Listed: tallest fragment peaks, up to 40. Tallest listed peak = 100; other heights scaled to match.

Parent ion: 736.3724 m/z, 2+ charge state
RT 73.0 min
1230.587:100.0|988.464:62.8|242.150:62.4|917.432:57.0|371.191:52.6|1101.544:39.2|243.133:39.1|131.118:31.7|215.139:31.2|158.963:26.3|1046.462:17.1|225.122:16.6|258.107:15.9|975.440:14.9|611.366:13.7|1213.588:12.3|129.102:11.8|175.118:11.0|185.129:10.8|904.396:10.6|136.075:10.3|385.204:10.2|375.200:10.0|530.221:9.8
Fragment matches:
175.12  y1+
917.43  y7+
988.46  y8+
1101.54  y9+
1230.59  y10+
242.15  b2+
371.19  b3+
225.12  b2-NH3+
185.13  internal-LA
215.14  internal-EL-CO
243.13  internal-EL
258.11  internal-QE
Call: IQELADEQQELR (confidence 90%)
Chemical formula: C61H102N18O24
Intensity explained: 74%
Bonds covered: 5 of 11
From protein: F-box protein YLR352W (YLR352W, Q06479)
Protein positions: 679-690
Taxon: Saccharomyces cerevisiae
Observed mass: 1470.730 Da
Residues whose order the peaks leave open: I1-Q2, D6-L11

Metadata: Source organism: Saccharomyces cerevisiae. Sample conditions: material: whole cell lysate, affinity pulldown eluate; medium: YPD; time: mid-exponential phase. Proteolytic enzyme: trypsin. Recorded on Q Exactive.